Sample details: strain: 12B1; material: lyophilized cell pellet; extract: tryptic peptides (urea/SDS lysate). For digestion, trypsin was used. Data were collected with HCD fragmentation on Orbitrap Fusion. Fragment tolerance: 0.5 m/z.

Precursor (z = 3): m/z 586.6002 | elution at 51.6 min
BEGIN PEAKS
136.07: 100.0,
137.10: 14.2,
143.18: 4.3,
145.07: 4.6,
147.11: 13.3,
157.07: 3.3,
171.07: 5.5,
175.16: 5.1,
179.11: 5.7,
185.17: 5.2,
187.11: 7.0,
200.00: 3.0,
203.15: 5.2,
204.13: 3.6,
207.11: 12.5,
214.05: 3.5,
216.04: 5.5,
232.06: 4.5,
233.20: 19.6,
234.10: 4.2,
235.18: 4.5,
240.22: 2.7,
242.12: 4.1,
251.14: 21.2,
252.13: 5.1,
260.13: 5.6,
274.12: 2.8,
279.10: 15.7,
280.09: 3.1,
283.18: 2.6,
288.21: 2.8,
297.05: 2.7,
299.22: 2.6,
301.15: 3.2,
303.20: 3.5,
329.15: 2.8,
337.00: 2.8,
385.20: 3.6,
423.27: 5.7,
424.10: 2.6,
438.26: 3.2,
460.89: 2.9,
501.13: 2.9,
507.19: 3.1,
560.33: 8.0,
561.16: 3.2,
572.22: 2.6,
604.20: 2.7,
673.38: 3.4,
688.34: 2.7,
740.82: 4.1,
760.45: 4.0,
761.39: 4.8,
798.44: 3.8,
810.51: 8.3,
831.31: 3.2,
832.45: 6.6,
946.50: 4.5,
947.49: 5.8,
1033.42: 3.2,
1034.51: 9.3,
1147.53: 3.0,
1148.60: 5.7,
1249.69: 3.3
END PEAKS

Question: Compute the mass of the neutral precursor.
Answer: M = (m/z − 1.00728) × 3 = 1756.779 Da.

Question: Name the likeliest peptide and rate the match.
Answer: YDSGSTNSDASLHYLK
Confidence: 99%
Alternative assignments: none

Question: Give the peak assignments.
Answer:
  147.11 y1 +K
  260.13 y2 +L
  560.33 y4 +HY
  673.38 y5 +L
  760.45 y6 +S
  946.50 y8 +DA
  1147.53 y10 +NS
  279.10 b2 +YD
  251.14 a2
  136.07 imm(Y)
  561.16 y4+i

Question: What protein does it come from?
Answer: Uncharacterized protein (AB1Y20_001099, A0AB34KAA6), residues 762 to 777.

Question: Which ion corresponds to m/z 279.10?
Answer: mz=279.10; ion=b2; description=the first 2 residues (YD), charge 1+